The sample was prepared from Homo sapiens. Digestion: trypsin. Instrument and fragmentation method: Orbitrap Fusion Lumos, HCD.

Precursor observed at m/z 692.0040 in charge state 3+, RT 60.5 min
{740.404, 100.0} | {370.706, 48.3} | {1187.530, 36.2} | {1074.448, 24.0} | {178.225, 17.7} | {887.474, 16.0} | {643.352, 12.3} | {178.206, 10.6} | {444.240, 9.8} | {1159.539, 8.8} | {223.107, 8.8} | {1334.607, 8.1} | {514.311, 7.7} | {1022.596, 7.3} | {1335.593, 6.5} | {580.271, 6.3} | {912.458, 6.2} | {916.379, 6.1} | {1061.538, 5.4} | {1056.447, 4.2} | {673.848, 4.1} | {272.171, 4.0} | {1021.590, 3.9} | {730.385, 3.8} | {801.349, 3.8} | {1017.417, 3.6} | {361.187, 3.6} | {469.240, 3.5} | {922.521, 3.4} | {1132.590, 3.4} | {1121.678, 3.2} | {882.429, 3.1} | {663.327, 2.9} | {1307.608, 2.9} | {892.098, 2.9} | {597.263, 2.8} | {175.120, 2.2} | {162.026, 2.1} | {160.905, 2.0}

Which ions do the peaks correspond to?
  175.120 y1 +R
  272.171 y2 +P
  514.311 y3 +K[GG]
  643.352 y4 +E
  740.404 y5 +P
  370.706 y5++
  887.474 y6 +F
  444.240 y6++
  912.458 y15++
  801.349 b7
  916.379 b8 +D
  1017.417 b9 +T
  1074.448 b10 +G
  1187.530 b11 +L
  1334.607 b12 +F
  1056.447 b10-H2O
  223.107 a2
  1159.539 a11
  469.240 int PEK[GG]

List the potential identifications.
- SYGQDHLDTGLFPEK[GG]PR	0.99

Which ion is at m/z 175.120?
Ion: y1. m/z: 175.120. Corresponds to the last residue (R), charge 1+.

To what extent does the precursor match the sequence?
Taking 692.0045 as the calculated m/z, the error equals -0.7 ppm.

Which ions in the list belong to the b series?
b7, b8, b9, b10, b11 and b12.